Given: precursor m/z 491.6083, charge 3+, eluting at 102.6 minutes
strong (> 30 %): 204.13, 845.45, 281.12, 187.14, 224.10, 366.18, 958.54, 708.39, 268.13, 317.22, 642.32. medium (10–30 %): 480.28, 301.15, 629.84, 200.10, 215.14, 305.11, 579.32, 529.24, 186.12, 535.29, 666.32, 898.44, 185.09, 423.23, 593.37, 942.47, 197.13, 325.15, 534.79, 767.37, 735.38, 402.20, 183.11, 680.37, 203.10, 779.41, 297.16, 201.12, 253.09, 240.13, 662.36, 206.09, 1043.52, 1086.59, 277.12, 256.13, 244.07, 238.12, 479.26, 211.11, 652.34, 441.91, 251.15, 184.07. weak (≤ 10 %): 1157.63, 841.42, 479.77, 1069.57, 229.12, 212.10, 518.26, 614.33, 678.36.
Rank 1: LTTAQIHDIYLGK [secure, 99%]
Mass error: -0.3 ppm
Protein's organism: Chlorobaculum tepidum
Order taken from the database: G12-K13
Fragment annotation: 204.13 (y2+), 317.22 (y3+), 480.28 (y4+), 593.37 (y5+), 708.39 (y6+), 845.45 (y7+), 423.23 (y7++), 958.54 (y8+), 479.77 (y8++), 1086.59 (y9+), 1157.63 (y10+), 579.32 (y10++), 629.84 (y11++), 680.37 (y12++), 215.14 (b2+), 186.12 (y2-H2O+), 1069.57 (y9-NH3+), 534.79 (y9-H2O++), 535.29 (y9-NH3++), 197.13 (b2-H2O+), 187.14 (a2+), 185.09 (internal-TT-H2O), 200.10 (internal-AQ), 201.12 (internal-DI-CO), 203.10 (internal-TT), 229.12 (internal-DI), 251.15 (internal-IH), 253.09 (internal-HD), 301.15 (internal-TAQ), 366.18 (internal-IHD), 402.20 (internal-TTAQ), 479.26 (internal-IHDI), 529.24 (internal-HDIY)

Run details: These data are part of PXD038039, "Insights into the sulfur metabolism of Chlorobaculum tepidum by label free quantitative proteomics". Source species: Chlorobaculum tepidum TLS. Recorded for this sample: material: whole cell lysate; time: 20 hours post incubation. Peptides were generated by digestion with trypsin. The spectra were recorded with HCD fragmentation.